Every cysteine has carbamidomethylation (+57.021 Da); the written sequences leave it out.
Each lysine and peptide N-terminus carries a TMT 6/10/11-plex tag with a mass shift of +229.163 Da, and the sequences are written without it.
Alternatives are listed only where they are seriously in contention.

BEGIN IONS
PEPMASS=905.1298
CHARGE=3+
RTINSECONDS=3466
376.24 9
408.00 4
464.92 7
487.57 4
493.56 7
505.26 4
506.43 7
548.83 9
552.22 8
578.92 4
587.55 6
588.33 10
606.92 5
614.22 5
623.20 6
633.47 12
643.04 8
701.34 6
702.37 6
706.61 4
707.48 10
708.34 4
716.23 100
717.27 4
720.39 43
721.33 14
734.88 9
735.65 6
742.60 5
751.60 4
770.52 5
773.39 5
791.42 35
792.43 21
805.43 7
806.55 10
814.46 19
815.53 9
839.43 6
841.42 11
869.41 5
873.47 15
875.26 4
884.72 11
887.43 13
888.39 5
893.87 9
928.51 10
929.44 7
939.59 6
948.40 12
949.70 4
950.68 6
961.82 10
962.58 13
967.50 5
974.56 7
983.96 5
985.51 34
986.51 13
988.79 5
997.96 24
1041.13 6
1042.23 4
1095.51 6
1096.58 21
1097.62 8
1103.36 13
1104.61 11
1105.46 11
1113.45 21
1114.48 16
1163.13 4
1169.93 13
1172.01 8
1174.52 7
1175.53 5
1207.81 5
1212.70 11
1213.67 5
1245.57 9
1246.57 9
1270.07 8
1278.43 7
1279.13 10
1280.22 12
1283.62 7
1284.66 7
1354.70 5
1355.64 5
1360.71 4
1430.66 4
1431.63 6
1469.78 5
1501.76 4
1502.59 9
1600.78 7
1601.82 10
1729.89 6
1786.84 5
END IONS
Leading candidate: AATNNLCEAANAAVQGHASQEK, near certain, 99%
Elemental formula: C106[13C]8H187N33[15N]2O39S
Precursor mass error: +0.8 ppm
Bonds covered: 17 of 21
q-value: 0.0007
Source protein: Talin-1 (TLN1, Q9Y490)
Position in protein: 2402-2423
Organism: Homo sapiens
Precursor neutral mass: 2712.368 Da
Termini: one end was not made by the enzyme
Stretches of unproven order: A1-N5
Peak labels:
376.24: y1
464.92: y6²⁺
505.26: y2
552.22: b8²⁺
606.92: y9²⁺
633.47: y3
701.34: b5
702.37: y4-H2O
716.23: b12²⁺
720.39: y4
721.33: y4+i
734.88: y12²⁺
770.52: y13²⁺
773.39: y5-H2O
791.42: y5
792.43: y5+i
814.46: b6
815.53: b6+i
884.72: b16-H2O²⁺
893.87: b16²⁺
928.51: y6
929.44: y6+i
950.68: y16²⁺
961.82: b17²⁺
967.50: y7-H2O
974.56: b7
985.51: y7
986.51: y7+i
997.96: b18²⁺ or y17-H2O²⁺
1041.13: b19²⁺
1113.45: y8
1114.48: y8+i
1169.93: b21²⁺
1174.52: b9
1175.53: b9+i
1212.70: y9
1213.67: y9+i
1245.57: b10
1246.57: b10+i
1283.62: y10
1284.66: y10+i
1354.70: y11
1355.64: y11+i
1430.66: b12
1501.76: b13
1600.78: b14

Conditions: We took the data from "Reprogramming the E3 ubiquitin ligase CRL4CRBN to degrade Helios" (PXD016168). The sample analysed here came from Homo sapiens. Sample details: run type: fraction series; strain: Jurkat; material: cells; health: T-cell acute lymphoblastic leukemia cell line; time: 4 hours; tmt channels: vehicle (DMSO) x3, ALV1 1 µM, ALV2 1 µM; fraction: 6. Digestion of the proteins employed trypsin. Run on Orbitrap Fusion Lumos, fragmented with CID. Fragment tolerance: 0.5 m/z.